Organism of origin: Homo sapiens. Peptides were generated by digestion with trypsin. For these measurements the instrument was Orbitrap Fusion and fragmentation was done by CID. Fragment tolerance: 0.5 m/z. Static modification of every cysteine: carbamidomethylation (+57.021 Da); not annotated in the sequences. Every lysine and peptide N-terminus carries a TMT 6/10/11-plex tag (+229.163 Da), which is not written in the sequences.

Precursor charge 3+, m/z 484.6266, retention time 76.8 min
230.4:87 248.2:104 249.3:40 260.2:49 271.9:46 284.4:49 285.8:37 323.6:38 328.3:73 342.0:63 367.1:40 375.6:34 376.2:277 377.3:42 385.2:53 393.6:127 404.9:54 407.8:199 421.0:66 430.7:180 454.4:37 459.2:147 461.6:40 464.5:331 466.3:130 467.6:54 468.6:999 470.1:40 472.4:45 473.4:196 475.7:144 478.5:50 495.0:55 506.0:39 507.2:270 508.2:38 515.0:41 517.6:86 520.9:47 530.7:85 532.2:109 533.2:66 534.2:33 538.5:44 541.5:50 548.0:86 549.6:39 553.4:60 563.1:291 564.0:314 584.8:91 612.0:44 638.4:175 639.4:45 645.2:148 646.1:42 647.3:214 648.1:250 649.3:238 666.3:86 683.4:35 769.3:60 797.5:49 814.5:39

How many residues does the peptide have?
Peptide length = 8 residues.

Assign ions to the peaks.
y(1) +K 376.2 | y(2) +M 507.2 | y(3) +M 638.4 | y(4) +M 769.3 | y(4) 2+ 385.2 | b(4) 683.4 | b(5) +M 814.5 | b(5) 2+ 407.8 | b(6) 2+ +M 473.4 | b(3)-NH3 553.4 | b(6)-H2O 2+ 464.5 | y(1) isotope 377.3 | y(2) isotope 508.2 | y(3) isotope 639.4

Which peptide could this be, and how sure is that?
#1 RLAIMMMK: high

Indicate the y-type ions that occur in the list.
y1, y2, y3 and y4.

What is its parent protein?
Pescadillo homolog (PES1, O00541), residues 534 to 541.